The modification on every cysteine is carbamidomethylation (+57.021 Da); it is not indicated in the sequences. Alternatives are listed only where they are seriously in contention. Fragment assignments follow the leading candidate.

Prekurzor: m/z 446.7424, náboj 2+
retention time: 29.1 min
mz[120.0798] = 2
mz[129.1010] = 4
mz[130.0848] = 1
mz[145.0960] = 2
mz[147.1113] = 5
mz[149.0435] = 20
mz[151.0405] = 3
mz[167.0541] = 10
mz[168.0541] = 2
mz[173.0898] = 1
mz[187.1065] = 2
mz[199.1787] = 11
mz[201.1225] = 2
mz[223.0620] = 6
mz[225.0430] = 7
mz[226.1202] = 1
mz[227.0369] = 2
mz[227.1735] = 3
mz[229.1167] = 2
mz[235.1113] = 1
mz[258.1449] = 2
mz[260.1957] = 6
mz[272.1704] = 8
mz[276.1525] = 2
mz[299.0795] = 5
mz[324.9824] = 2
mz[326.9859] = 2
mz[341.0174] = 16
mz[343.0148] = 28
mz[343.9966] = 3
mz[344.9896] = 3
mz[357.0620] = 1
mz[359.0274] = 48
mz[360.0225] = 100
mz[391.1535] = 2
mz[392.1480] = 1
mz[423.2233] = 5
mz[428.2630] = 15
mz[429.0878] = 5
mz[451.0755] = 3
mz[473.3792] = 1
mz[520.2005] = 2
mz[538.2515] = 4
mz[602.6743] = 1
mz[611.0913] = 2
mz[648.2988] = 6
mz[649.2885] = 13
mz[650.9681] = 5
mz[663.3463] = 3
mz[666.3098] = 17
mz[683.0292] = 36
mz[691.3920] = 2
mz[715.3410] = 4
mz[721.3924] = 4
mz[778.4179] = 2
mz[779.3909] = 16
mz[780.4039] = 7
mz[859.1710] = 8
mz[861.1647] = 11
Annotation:
  666.3098 y(5)
  779.3909 y(6)
  649.2885 y(5)-NH3
  199.1787 a(2)
  648.2988 y(5)-H2O
  147.1113 y(1)
  423.2233 y(3)
  538.2515 y(4)
  129.1010 y(1)-H2O
  227.1735 b(2)
  258.1449 y(2)-H2O
  276.1525 y(2)
  120.0798 imm(F)
  130.0848 y(1)-NH3
Peptide call: ILQDFEK - 99%
Chemical formula: C41H65N9O13 | Bond coverage: 6 of 6 | Protein match: RH72336p (Vps2, Q9VBI3) | Position in protein: 125-131 | Species: Drosophila melanogaster | Measured neutral mass: 891.470 Da | Order taken from the database: none

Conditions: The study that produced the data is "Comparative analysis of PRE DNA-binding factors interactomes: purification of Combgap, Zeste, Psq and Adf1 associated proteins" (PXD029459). The sample was taken from Drosophila melanogaster. Sample conditions: strain: S2 cells; material: nuclear extract; extract: immunoprecipitation eluate. Digested with trypsin. Measured on Orbitrap Fusion Lumos.